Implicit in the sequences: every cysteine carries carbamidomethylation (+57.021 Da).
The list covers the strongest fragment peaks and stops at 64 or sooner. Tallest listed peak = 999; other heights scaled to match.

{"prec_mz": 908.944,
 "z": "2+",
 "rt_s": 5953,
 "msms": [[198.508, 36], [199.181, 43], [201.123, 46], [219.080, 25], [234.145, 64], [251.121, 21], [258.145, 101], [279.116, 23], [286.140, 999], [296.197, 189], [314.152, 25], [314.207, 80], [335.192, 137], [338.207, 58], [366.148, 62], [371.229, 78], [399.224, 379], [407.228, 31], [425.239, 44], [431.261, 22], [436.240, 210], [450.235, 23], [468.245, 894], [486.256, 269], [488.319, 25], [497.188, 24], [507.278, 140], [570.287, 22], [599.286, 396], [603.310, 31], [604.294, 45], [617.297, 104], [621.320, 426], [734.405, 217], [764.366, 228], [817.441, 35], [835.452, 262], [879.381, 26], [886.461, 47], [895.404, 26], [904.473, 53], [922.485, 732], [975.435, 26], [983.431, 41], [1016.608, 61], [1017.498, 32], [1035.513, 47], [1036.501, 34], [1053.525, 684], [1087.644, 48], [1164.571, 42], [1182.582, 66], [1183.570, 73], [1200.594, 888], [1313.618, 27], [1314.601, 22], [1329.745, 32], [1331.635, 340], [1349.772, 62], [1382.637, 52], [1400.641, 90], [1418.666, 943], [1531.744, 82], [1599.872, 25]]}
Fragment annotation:
- int IS, 201.123
- int SM, 219.080
- y2, 234.145
- int MF-CO, 251.121
- a2, 258.145
- int MF, 279.116
- b2, 286.140
- int LIS-H2O, 296.197
- int LIS, 314.207
- y3, 335.192
- int SMF, 366.148
- a3, 371.229
- b3, 399.224
- y4, 436.240
- b4-H2O, 468.245
- b4, 486.256
- int SMFM, 497.188
- y5, 507.278
- b5-H2O, 599.286
- y6-H2O, 603.310
- y6-NH3, 604.294
- b5, 617.297
- y6, 621.320
- y7, 734.405
- b6, 764.366
- y8-H2O, 817.441
- y8, 835.452
- b7, 895.404
- y9-H2O, 904.473
- y9, 922.485
- y10-H2O, 1035.513
- y10-NH3, 1036.501
- y10, 1053.525
- y11-H2O, 1182.582
- y11-NH3, 1183.570
- y11, 1200.594
- y12-H2O, 1313.618
- y12-NH3, 1314.601
- y12, 1331.635
- y13, 1418.666
- y14, 1531.744
Likeliest peptide: (+43.01)-ELISMFMSTINATTSK
Assignment confidence: good
PTMs: carbamylation on the N-terminus; Share of listed intensity explained: 91%; Bond coverage: 13 of 15; Source protein: Large ribosomal subunit protein uL10 (rplJ, A0A0B7GYU5); Protein positions: 138-153; Residues the ladder does not order: E1-L2, S15-K16

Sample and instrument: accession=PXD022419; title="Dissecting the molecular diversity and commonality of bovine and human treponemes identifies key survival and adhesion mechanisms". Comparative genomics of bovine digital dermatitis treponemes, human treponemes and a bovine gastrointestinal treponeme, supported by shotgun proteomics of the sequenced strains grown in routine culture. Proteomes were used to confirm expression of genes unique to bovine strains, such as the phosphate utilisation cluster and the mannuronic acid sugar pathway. The sample: organism: Treponema phagedenis; material: cell pellet. The protein sample was treated with trypsin for digestion. The mass spectrometer used for acquisition was Q Exactive.